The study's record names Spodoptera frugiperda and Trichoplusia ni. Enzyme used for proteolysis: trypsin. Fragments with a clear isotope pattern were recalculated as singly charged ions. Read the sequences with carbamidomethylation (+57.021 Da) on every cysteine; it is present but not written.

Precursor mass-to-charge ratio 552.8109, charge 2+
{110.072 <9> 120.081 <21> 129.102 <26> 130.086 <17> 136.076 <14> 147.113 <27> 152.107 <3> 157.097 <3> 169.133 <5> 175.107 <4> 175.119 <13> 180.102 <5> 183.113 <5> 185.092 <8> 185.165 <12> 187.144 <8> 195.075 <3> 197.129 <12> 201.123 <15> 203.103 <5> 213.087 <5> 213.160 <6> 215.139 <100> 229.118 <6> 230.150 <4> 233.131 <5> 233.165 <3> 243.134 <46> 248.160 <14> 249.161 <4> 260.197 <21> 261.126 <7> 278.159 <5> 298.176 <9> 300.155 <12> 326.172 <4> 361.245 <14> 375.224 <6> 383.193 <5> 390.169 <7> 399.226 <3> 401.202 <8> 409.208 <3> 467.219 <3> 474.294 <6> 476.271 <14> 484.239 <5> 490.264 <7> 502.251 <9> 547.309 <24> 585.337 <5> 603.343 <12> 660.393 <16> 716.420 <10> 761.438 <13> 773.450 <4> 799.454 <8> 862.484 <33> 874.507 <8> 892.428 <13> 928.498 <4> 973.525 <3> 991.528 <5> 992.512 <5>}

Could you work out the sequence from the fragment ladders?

The precursor at m/z 552.8109 with charge 2+ has a neutral mass of 1103.607 Da.

y series, reading in from the C-terminus, initial value water plus a proton (19.018):
y1 147.113: +128.095 = K
y2 248.160: +101.047 = T
y3 361.245: +113.085 = L/I
y4 476.271: +115.026 = D
y5 547.309: +71.038 = A
y6 660.393: +113.084 = L/I
y7 761.438: +101.045 = T
y8 862.484: +101.046 = T
y9 991.528: +129.044 = E
MH+ exceeds the last y ion by 113.09, corresponding to L/I

It matches LETTLADLTK, which is 1103.607 Da by calculation. The ladders do not distinguish L from I.

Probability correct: 0.99
Fragment annotation: 129.102 [y(1)-H2O], 130.086 [y(1)-NH3], 147.113 [y(1)], 175.107 [internal-TT-CO], 185.092 [internal-TT-H2O], 201.123 [internal-DL-CO], 203.103 [internal-TT], 215.139 [a(2)], 229.118 [internal-DL], 230.150 [y(2)-H2O], 243.134 [b(2)], 248.160 [y(2)], 300.155 [internal-LAD], 326.172 [b(3)-H2O], 361.245 [y(3)], 401.202 [internal-TLAD], 476.271 [y(4)], 547.309 [y(5)], 660.393 [y(6)], 761.438 [y(7)], 862.484 [y(8)], 973.525 [y(9)-H2O], 991.528 [y(9)]